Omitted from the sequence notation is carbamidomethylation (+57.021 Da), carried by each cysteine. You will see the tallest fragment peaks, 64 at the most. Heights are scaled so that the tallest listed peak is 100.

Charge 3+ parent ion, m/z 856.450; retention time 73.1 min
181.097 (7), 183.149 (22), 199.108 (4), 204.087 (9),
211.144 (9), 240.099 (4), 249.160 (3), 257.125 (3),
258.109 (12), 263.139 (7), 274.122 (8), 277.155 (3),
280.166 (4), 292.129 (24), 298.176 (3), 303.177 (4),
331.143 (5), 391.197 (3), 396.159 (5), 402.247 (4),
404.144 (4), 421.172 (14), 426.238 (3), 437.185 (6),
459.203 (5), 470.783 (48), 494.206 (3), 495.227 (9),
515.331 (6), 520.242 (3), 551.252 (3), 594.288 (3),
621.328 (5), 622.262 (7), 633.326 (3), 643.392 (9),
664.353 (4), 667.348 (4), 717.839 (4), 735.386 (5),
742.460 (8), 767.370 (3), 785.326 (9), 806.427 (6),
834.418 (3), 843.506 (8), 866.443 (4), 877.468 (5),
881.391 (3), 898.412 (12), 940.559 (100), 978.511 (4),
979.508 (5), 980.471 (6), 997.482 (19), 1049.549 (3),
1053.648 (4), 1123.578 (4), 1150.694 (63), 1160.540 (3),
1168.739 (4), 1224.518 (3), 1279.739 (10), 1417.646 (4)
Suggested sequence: MAQQYYLVYQEPIPTVQLVQR (99%)
Theoretical neutral mass: 2566.3254 Da | Cleavages seen: 17 of 20 | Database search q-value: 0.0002 | From protein: Proteasome subunit alpha type (PSYICH_LOCUS2840, A0A9P0CMX5) | Protein's organism: Psylliodes chrysocephalus | Stretches of unproven order: M1-Q3, Q20-R21
What each peak is:
181.10	PT-H2O internal
183.15	PI-CO internal
199.11	PT internal
211.14	PI internal
240.10	QE-H2O internal
249.16	YL-CO internal
257.13	QQ internal
258.11	QE internal
263.14	VY internal
277.16	YL internal
280.17	PTV-H2O internal
292.13	QY internal
298.18	PTV internal
303.18	y2
331.14	b3
391.20	VYQ internal
402.25	y3
421.17	YQE internal
426.24	PTVQ internal
459.20	b4
470.78	y8 2+
515.33	y4
520.24	VYQE internal
622.26	b5
643.39	y5
742.46	y6
785.33	b6
843.51	y7
881.39	b7-NH3
898.41	b7
940.56	y8
997.48	b8
1053.65	y9
1150.69	y10
1160.54	b9
1279.74	y11
1417.65	b11

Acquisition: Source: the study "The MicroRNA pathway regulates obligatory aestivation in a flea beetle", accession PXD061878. Sample source (organism): Psylliodes chrysocephalus. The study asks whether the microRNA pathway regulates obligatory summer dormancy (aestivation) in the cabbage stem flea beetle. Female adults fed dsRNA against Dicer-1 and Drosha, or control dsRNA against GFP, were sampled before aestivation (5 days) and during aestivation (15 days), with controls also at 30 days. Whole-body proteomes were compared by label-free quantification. Whole bodies of four females pooled, urea/thiourea extraction, chloroform/methanol precipitation, trypsin digestion in RapiGest, C18 StageTip cleanup; nano-LC reversed phase on Q Exactive HF, data-dependent top-10 HCD, label-free quantification in MaxQuant. Sample conditions: material: whole body, adult females (pool of 4). The digestion used trypsin. Fragmented using HCD.